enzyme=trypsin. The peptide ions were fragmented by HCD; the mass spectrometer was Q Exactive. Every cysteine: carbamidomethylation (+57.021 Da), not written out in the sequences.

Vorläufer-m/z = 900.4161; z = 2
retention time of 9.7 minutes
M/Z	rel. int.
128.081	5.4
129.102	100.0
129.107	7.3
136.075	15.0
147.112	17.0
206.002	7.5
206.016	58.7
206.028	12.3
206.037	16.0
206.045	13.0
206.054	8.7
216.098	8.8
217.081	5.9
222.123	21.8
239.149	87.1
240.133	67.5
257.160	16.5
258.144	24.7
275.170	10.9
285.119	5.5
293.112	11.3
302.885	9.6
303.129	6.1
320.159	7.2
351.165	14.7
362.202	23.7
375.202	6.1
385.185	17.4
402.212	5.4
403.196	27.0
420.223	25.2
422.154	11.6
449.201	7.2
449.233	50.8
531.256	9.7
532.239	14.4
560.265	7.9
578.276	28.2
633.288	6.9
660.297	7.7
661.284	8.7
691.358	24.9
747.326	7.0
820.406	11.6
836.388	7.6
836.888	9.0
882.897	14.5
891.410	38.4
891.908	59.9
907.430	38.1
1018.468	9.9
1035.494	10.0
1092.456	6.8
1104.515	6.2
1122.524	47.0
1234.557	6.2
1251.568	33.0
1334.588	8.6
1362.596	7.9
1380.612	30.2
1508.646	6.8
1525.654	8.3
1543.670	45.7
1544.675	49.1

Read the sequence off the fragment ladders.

The precursor ion (m/z 900.4161, charge 2+) has a neutral mass of 1798.818 Da.

y ladder as read from the C-terminus, with water plus a proton (19.018) as the base:
y1 147.112: +128.094 = K
y2 275.170: +128.058 = Q
y3 362.202: +87.032 = S
y4 449.233: +87.031 = S
y5 578.276: +129.043 = E
y6 691.358: +113.082 = L/I
y7 820.406: +129.048 = E
y8 907.430: +87.024 = S
y9 1035.494: +128.064 = Q
y10 1122.524: +87.030 = S
y11 1251.568: +129.044 = E
y12 1380.612: +129.044 = E
y13 1543.670: +163.058 = Y
Interval from the last y ion to the full peptide (MH+): 256.15 = possibly K + Q (order not shown)

b-ion series, N-terminus onward, starting at 1.007 (a proton):
b2 257.160: +256.153 = possibly K + Q (order not shown)
b3 420.223: +163.063 = Y
b? 1525.654: +1105.431 = a gap, not read here
MH+ - H2O - last b ion: 256.16 = possibly K + Q (order not shown)

Together the steps give {256.153}YEESQSELESSQK, with each open stretch written as its mass. Read L as L or I.

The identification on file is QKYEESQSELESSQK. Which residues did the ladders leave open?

QK weighs 256.154, for the gap of 256.153.
Total: 1798.822 Da calculated, 1798.818 Da from the precursor.

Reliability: 0.99
Annotated peaks:
- 129.10: y1-H2O
- 136.08: Y immonium
- 147.11: y1
- 216.10: int(SQ)
- 217.08: int(ES)
- 239.15: b2-H2O
- 240.13: b2-NH3
- 257.16: b2
- 258.14: y2-NH3
- 275.17: y2
- 285.12: int(SQS-H2O)
- 293.11: int(YE)
- 303.13: int(SQS)
- 362.20: y3
- 402.21: b3-H2O
- 403.20: b3-NH3
- 420.22: b3
- 422.15: int(YEE)
- 449.23: y4
- 531.26: b4-H2O
- 532.24: b4-NH3
- 560.27: y5-H2O
- 578.28: y5
- 660.30: b5-H2O
- 661.28: b5-NH3
- 691.36: y6
- 747.33: b6-H2O
- 820.41: y7
- 836.39: y14++
- 836.89: y14++ isotope
- 891.41: precursor-H2O++
- 891.91: precursor-NH3++
- 907.43: y8
- 1018.47: y9-NH3
- 1035.49: y9
- 1092.46: b9-NH3
- 1104.52: y10-H2O
- 1122.52: y10
- 1251.57: y11
- 1362.60: y12-H2O
- 1380.61: y12
- 1508.65: b13-NH3
- 1525.65: b13
- 1543.67: y13
- 1544.68: y13 isotope